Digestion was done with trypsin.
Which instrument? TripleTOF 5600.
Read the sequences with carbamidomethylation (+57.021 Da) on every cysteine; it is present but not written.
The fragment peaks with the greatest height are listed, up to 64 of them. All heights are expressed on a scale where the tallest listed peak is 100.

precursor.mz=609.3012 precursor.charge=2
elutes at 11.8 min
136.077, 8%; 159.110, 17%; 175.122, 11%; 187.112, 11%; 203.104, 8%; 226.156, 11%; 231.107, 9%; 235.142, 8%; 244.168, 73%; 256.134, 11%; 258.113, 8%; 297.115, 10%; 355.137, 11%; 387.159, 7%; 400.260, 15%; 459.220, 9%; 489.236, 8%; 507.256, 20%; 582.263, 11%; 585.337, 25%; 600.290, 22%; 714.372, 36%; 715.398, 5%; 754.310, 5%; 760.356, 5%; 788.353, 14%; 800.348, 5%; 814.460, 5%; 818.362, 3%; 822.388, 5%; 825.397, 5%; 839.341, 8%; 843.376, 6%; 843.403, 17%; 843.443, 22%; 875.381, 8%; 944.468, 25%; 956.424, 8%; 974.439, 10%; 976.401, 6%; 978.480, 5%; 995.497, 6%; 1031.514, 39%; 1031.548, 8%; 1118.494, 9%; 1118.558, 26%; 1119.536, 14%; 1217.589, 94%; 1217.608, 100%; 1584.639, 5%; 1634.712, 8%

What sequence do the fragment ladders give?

The precursor ion (m/z 609.3012, charge 2+) has a neutral mass of 1216.588 Da.

The y ladder begins at 19.018 (water plus a proton) and is read from the C-terminus:
y2 244.168: +225.150 = tentatively K + P, order unknown
y ion 400.260: +156.092 = tentatively R, or G + V, order unknown
y ion 585.337: +185.077 = tentatively A + N, or G + Q, order unknown
y ion 714.372: +129.035 = E
y ion 843.403: +129.031 = E
y ion 944.468: +101.065 = T
y ion 1031.514: +87.046 = S
y ion 1118.558: +87.044 = S
Going from the last y ion to the whole peptide (MH+): 99.04 = V

b series read N-terminus first; origin at a proton (1.007):
b2 187.112: +186.105 = tentatively S + V, order unknown
b ion 818.362: +631.250 = a gap (residues unknown)
b ion 875.381: +57.019 = G
b ion 974.439: +99.058 = V
MH+ minus water minus the last b ion: 225.15 = tentatively K + P, order unknown

What the steps support is VSSTEE(185.077 Da)GV(225.150 Da); they leave the rest open.

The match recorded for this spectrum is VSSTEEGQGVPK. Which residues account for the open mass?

GQ weighs 185.080, for the gap of 185.077.
PK weighs 225.148, for the gap of 225.150.
Calculated mass 1216.594 Da; observed 1216.588 Da.

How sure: confident, 99%
Annotated peaks: a2 at 159.11, b2 at 187.11, y2-H2O at 226.16, y2 at 244.17, b3-H2O at 256.13, y4 at 400.26, y10-H2O++ at 507.26, y6 at 585.34, prec-H2O++ at 600.29, y7 at 714.37, b8-H2O at 800.35, b8 at 818.36, y8-H2O at 825.40, y8 at 843.40, b9 at 875.38, y9 at 944.47, b10-H2O at 956.42, b10 at 974.44, y10 at 1031.51, y11 at 1118.56, prec at 1217.61